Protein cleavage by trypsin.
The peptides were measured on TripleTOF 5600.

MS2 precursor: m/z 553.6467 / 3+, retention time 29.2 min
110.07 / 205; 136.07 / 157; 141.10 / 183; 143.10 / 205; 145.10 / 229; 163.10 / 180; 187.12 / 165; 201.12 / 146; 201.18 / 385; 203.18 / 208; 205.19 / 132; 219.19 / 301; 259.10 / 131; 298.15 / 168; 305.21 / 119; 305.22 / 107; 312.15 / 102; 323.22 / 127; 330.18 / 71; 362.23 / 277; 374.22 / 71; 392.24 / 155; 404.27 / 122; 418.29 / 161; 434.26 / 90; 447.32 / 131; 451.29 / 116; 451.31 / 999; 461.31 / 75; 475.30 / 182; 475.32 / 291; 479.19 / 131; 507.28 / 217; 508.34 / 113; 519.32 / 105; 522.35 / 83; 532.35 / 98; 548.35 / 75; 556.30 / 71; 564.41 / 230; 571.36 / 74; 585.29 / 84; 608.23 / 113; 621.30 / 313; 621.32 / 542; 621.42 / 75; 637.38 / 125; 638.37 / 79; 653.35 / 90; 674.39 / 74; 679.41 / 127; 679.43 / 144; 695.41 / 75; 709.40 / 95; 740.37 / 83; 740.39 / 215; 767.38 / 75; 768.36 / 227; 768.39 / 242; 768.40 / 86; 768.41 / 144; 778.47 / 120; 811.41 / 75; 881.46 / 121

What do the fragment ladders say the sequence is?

With a charge of 3+, the precursor at m/z 553.6467 amounts to 1657.918 Da as a neutral molecule.

y series, read from the C-terminus, starting from water plus a proton (19.018):
y1 451.31: +432.29 = K(+304.21)
y2 564.41: +113.10 = L/I
y3 679.43: +115.02 = D
Remainder from the last y ion to MH+: 979.50 = unidentified residues

b ions, from the N-terminus, starting at a proton (1.007):
b1 392.24: +391.23 = S with the terminal +304.21
b2 507.28: +115.04 = D
b3 621.32: +114.04 = N
b4 768.39: +147.07 = F
b5 881.46: +113.07 = L/I

From b 881.46, y 679.43 and the neutral mass: 99.04 = V

The peptide that matches is [iTRAQ8plex]-SDNFLVDIK[iTRAQ8plex], with a calculated mass of 1657.950 Da. The mass differences alone cannot distinguish L from I.

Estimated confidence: 0.99
Marked peaks:
| m/z | ion |
|---|---|
| 392.24 | b(1) |
| 451.31 | y(1) |
| 507.28 | b(2) |
| 564.41 | y(2) |
| 621.32 | b(3) |
| 679.43 | y(3) |
| 740.39 | a(4) |
| 768.39 | b(4) |
| 881.46 | b(5) |